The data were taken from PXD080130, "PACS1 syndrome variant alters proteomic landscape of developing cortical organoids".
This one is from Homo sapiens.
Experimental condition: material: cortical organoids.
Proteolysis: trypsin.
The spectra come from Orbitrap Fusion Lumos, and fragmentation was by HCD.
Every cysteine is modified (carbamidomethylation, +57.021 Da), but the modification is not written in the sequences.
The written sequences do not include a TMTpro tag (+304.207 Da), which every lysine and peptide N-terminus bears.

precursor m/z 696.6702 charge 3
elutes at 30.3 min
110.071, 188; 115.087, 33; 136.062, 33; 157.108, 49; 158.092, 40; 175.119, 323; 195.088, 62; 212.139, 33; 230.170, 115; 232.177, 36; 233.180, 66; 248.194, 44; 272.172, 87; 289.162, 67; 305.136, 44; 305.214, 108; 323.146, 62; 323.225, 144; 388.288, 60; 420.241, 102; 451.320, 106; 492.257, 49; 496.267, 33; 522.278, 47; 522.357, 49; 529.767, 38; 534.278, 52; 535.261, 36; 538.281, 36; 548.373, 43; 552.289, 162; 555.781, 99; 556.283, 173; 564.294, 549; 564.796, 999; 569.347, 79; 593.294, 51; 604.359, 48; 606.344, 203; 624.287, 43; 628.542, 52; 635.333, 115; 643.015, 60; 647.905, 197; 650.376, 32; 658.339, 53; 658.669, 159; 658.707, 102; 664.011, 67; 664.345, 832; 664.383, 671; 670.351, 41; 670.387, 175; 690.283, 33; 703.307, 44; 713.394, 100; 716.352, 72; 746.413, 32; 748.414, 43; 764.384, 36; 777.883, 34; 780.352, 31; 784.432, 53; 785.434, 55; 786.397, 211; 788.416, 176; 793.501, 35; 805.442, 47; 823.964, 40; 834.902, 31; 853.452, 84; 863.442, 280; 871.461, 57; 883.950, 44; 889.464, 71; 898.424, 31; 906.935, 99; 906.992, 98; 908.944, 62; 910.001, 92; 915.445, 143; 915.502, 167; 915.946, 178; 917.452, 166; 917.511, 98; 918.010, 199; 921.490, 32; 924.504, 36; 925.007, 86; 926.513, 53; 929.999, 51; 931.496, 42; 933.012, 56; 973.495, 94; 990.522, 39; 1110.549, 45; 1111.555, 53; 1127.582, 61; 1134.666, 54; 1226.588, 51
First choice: DTNIDHGQPRPPS[Phospho]NR (confidence 99%)
PTMs: phosphorylation on S13 | Elemental formula: C77[13C]7H136N27[15N]2O31P | Monoisotopic mass: 2086.9870 Da | Intensity explained: 21% | Bond coverage: 7 of 14 | Protein: Transcription intermediary factor 1-alpha (TRIM24, O15164) | Location: 642-656 | Order taken from the database: T2-N3, H6-Q8, P9-S13
Fragment annotation:
- imm. H, 110.071
- y1-H2O, 157.108
- y1-NH3, 158.092
- y1, 175.119
- y2, 289.162
- intact tag, 305.214
- b1, 420.241
- y5-H3PO4, 552.289
- y10-H3PO4++, 564.294
- b8++, 593.294
- b3, 635.333
- parent-H3PO4+++, 664.011
- b4, 748.414
- y7-H3PO4, 805.442
- b5, 863.442
- y9-H3PO4, 990.522
- y10-H3PO4, 1127.582